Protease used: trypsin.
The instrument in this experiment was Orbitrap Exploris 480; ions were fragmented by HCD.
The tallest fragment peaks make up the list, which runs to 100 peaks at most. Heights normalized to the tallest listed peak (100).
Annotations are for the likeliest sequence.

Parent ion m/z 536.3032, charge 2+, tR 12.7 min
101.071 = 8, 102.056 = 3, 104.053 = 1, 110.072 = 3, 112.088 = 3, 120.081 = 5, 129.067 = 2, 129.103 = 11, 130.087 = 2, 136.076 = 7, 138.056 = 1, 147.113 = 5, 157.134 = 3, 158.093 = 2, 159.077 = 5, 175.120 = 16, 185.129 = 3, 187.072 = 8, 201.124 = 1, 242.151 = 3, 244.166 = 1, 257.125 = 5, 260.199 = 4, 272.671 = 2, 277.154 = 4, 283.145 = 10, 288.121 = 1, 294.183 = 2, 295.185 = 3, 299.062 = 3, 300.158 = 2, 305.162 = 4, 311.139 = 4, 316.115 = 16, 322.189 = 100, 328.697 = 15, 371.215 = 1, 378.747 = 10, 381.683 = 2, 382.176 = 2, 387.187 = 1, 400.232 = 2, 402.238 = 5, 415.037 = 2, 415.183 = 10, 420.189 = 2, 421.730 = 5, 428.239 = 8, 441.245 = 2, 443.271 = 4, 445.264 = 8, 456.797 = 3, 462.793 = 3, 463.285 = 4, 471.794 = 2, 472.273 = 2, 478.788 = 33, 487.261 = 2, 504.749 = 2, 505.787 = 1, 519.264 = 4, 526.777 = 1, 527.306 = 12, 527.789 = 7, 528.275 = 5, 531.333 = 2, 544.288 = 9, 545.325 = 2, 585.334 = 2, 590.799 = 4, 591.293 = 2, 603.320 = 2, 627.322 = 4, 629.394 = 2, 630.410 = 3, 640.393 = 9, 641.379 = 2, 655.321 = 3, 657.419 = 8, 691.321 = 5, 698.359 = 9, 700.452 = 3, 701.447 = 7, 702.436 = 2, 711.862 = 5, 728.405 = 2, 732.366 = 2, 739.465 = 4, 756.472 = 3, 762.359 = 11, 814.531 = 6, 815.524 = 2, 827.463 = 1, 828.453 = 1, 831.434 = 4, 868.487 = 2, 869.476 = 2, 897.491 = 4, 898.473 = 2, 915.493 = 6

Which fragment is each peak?
175.120 is y1 +R | 445.264 is y4 +GGR | 272.671 is y5 2+ +V | 657.419 is y6 +L | 378.747 is y7 2+ +V | 443.271 is y8 2+ +E | 478.788 is y9 2+ +A | 187.072 is b2 +DA | 316.115 is b3 +E | 415.183 is b4 +V | 528.275 is b5 +L | 897.491 is b9 | 158.093 is y1-NH3 | 371.215 is y3-NH3 | 428.239 is y4-NH3 | 527.306 is y5-NH3 | 640.393 is y6-NH3 | 739.465 is y7-NH3 | 159.077 is a2 | 288.121 is a3 | 387.187 is a4 | 527.789 is precursor-NH3 2+ | 300.158 is int AEV | 102.056 is imm. E | 112.088 is imm. R-NH3

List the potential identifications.
- DAEVLVGGRR - 0.99
Apparently also in the isolation window: YFAM(ox)GSGPAR [z=2] - 311.139 is b2 | 382.176 is b3 | 400.232 is y4 | 487.261 is y5 | 544.288 is y6 | 691.321 is y7 | 762.359 is y8